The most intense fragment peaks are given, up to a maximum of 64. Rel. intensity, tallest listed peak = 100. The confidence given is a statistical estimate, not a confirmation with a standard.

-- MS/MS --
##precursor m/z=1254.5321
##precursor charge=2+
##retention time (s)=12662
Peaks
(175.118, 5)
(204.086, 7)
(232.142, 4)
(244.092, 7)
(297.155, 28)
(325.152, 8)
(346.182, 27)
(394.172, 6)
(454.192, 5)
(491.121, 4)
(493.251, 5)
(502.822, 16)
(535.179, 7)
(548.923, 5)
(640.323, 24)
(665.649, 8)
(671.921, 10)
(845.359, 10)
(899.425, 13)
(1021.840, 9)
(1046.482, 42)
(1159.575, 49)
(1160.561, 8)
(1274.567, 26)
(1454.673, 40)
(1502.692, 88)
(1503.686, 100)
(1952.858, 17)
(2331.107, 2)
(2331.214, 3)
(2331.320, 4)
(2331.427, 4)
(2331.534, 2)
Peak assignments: 175.118 (y1+ +R), 232.142 (y2+ +G), 346.182 (y4+ +GG), 493.251 (y5+ +F), 640.323 (y6+ +F), 899.425 (y8+ +QM), 1046.482 (y9+ +F), 1159.575 (y10+ +I), 1502.692 (y13+ +PMD), 244.092 (b3+ +EGG), 325.152 (b4-H2O+), 454.192 (b5-H2O+), 1503.686 (y13+ isotope)
Match: EGGVESGGM[Oxidation]ADPMDIFQMFFGGGR (0.90)
Mods: oxidation on M9 | Formula: C107H158N28O36S3 | Calculated monoisotopic mass: 2507.0556 Da | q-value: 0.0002 | Protein match: Putative hsp40, subfamily A, members 1,2,4 (G4V805) | Neutral mass: 2507.050 Da | Order taken from the database: E1-G3, V4-D11, P12-D14, Q17-M18

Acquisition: Species sampled: Schistosoma mansoni. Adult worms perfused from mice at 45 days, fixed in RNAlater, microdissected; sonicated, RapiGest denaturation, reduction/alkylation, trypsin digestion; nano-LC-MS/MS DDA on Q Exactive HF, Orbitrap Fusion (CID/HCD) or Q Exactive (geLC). Sample conditions: material: male posterior third (back end); time: adult, 45 days after mouse infection; sex: male. Digestion was done with trypsin.